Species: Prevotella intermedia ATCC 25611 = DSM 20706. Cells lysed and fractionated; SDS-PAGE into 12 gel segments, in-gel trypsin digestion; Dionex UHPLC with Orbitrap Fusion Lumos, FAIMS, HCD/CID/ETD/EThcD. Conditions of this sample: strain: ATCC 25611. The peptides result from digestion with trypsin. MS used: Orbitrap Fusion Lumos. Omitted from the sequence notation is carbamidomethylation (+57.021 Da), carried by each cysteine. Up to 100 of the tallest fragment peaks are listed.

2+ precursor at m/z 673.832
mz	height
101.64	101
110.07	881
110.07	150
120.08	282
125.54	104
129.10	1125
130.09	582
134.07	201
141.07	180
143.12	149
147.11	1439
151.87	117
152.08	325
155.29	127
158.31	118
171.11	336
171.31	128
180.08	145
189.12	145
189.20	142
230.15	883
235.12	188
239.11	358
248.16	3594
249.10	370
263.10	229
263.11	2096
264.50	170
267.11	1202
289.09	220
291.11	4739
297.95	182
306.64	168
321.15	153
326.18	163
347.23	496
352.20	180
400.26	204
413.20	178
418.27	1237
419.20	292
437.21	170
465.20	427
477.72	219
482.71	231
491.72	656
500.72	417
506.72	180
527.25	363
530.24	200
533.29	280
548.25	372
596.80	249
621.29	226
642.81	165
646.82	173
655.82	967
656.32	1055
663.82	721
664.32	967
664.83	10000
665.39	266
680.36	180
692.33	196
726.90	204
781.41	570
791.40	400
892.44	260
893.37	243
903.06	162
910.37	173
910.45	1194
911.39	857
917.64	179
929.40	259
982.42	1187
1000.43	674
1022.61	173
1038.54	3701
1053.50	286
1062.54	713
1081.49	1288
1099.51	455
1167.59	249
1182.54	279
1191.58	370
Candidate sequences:
- (ac)-HEKETFDAVTK | 0.70
- HEK(ac)ETFDAVTK | 0.20
Same sequence; the site is what is uncertain.
Fragment assignments, taking the likeliest candidate: 110.07 = immonium H | 120.08 = immonium F | 129.10 = y1-H2O | 130.09 = y1-NH3 | 143.12 = internal AV-CO | 147.11 = y1 | 152.08 = a1 | 171.11 = internal AV | 180.08 = b1 | 230.15 = y2-H2O | 248.16 = y2 | 291.11 = b2-H2O | 347.23 = y3 | 400.26 = y4-H2O | 418.27 = y4 | 419.20 = b3-H2O | 437.21 = b3 | 465.20 = b7^2 | 491.72 = b8-H2O^2 | 500.72 = b8^2 | 533.29 = y5 | 548.25 = b4-H2O | 664.83 = precursor-H2O^2 | 680.36 = y6 | 781.41 = y7 | 892.44 = y8-H2O | 910.45 = y8 | 911.39 = b7-H2O | 929.40 = b7 | 982.42 = b8-H2O | 1000.43 = b8 | 1038.54 = y9 | 1081.49 = b9-H2O | 1099.51 = b9 | 1167.59 = y10 | 1182.54 = b10-H2O